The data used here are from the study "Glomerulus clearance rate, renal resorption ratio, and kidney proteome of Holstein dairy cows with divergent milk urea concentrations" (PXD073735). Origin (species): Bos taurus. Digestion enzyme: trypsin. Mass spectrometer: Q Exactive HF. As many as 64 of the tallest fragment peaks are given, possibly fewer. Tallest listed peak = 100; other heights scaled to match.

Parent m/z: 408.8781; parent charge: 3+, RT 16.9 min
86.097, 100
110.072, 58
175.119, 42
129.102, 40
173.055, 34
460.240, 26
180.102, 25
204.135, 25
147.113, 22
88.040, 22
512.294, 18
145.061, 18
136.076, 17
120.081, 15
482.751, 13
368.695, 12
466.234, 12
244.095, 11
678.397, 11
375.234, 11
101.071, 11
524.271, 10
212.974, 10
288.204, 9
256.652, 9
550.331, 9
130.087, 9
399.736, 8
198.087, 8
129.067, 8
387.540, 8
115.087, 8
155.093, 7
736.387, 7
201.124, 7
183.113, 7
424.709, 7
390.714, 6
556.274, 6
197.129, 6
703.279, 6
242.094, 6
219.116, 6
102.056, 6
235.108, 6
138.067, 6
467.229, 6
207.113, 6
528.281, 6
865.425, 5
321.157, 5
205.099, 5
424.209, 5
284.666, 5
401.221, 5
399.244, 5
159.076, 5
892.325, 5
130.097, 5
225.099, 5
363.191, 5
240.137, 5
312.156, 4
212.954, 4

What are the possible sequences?
- LM(ox)VESHHSLR (confidence 0.99)

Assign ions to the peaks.
ion	m/z
imm L/I	86.097
imm E	102.056
imm H	110.072
y1	175.119
b2-CH4SO	197.129
y4++	256.652
y2	288.204
y6++	368.695
y3	375.234
y7-H2O++	424.209
y7-NH3++	424.709
y8++	482.751
y4	512.294
y9-CH4SO++	524.271
y9++	556.274
y6	736.387
y7	865.425

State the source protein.
Galactokinase (GALK1, A6H768), residues 306 to 315.